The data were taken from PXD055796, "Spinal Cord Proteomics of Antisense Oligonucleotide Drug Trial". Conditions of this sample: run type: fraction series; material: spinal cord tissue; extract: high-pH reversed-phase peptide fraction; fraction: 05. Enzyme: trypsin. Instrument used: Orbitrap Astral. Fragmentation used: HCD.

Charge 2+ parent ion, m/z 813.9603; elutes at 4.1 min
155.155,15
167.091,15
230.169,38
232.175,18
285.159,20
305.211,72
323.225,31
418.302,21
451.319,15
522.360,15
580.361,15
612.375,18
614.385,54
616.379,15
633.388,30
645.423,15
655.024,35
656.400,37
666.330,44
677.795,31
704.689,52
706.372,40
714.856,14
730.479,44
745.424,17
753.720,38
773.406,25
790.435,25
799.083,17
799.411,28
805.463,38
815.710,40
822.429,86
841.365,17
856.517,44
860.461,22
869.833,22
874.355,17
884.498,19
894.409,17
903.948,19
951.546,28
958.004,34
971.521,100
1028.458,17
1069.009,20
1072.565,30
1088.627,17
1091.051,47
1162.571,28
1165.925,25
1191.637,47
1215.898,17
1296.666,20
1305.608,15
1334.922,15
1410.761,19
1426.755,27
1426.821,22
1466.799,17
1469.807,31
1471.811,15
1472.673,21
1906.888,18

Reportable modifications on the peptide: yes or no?
Modified: yes (a TMTpro tag on the N-terminus and a TMTpro tag on K8).

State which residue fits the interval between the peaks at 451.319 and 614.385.
The interval measures 163.066 and matches tyrosine (Y), residue mass 163.063.

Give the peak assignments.
418.30: b1 | 451.32: y1 | 614.39: y2 | 656.40: b3 | 884.50: b5 | 971.52: y5 | 1072.57: y6

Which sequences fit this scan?
[+304.2071]-IHTPMEYK[+304.2071] (prob. 0.99)

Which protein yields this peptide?
Isocitrate dehydrogenase [NAD] subunit beta, mitochondrial (IDH3B, O43837), residues 115 to 122.

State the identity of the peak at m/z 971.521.
That peak, m/z 971.521, is y5: the last 5 residues (PMEYK), charge 1+.